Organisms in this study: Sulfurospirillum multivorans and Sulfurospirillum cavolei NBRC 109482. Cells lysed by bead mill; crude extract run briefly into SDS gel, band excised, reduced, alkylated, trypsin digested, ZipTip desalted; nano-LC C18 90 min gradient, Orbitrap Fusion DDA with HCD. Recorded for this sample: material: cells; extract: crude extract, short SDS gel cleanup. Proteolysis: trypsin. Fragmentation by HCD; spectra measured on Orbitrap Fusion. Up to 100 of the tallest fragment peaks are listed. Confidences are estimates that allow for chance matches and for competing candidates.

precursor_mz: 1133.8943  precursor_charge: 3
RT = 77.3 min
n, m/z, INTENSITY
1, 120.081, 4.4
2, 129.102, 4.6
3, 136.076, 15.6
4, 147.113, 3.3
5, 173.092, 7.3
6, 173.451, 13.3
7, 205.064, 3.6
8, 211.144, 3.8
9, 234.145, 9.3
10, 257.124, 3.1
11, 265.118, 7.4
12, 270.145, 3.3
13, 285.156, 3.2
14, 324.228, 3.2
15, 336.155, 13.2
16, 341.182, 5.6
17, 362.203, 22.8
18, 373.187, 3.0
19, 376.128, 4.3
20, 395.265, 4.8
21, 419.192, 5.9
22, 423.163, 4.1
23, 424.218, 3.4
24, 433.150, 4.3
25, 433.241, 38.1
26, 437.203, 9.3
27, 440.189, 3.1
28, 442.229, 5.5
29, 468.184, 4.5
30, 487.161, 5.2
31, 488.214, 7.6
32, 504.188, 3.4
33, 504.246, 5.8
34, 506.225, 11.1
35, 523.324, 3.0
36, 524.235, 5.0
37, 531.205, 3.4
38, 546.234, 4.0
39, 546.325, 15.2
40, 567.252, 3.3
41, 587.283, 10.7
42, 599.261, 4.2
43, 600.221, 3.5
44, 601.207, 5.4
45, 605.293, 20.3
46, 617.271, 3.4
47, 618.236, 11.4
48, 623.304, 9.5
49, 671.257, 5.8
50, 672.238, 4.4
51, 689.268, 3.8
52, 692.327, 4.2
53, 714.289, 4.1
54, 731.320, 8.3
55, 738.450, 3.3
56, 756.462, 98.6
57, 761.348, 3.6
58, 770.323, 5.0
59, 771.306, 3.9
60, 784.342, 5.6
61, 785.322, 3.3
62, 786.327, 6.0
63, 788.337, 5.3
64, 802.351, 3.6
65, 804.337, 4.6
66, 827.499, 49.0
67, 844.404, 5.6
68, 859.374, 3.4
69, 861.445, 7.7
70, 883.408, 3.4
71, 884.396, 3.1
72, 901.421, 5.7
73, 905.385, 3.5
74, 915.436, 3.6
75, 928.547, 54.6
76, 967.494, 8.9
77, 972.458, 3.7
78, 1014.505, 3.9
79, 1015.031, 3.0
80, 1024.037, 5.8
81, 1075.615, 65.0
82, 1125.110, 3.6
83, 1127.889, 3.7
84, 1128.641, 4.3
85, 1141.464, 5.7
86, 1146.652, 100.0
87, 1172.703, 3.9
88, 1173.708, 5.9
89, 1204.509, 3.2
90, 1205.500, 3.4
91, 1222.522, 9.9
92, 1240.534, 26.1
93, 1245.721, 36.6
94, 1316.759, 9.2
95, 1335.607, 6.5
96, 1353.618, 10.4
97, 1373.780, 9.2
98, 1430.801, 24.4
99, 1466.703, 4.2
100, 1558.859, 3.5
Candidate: TAYTSVSSDDNVILGM[Oxidation]GNGAGGAVAFTAPLIAGASK (prob. 0.99)
Formula: C146H235N39O52S
Calculated monoisotopic mass: 3398.6664 Da
Explained intensity: 76%
Cleavages seen: 24 of 35
Protein's organism: Sulfurospirillum multivorans
Observed mass: 3398.661 Da
Fragment assignments: {"Imm-F": 120.081, "y1-H2O": 129.102, "Imm-Y": 136.076, "y1": 147.113, "b2": 173.092, "internal GM[Oxidation]": 205.064, "internal PL": 211.144, "y2": 234.145, "internal AGGA": 257.124, "internal YT": 265.118, "internal TAP": 270.145, "internal GGAV": 285.156, "internal PLI": 324.228, "b3": 336.155, "y4": 362.203, "internal GM[Oxidation]GN": 376.128, "internal APLI": 395.265, "b4-H2O": 419.192, "y5": 433.241, "b4": 437.203, "internal DNVI": 442.229, "b5-H2O": 506.225, "internal PLIAGA": 523.324, "b5": 524.235, "y6": 546.325, "b6-H2O": 605.293, "b6": 623.304, "b7-H2O": 692.327, "y8-H2O": 738.450, "y8": 756.462, "y9": 827.499, "y10": 928.547, "y22++": 967.494, "y23-H2O++": 1015.031, "y23++": 1024.037, "y11": 1075.615, "parent-H2O+++": 1127.889, "y12-H2O": 1128.641, "b11": 1141.464, "y12": 1146.652, "b12-H2O": 1222.522, "b12": 1240.534, "y13": 1245.721, "y14": 1316.759, "b13-H2O": 1335.607, "b13": 1353.618, "y15": 1373.780, "y16": 1430.801, "b14": 1466.703, "y18": 1558.859}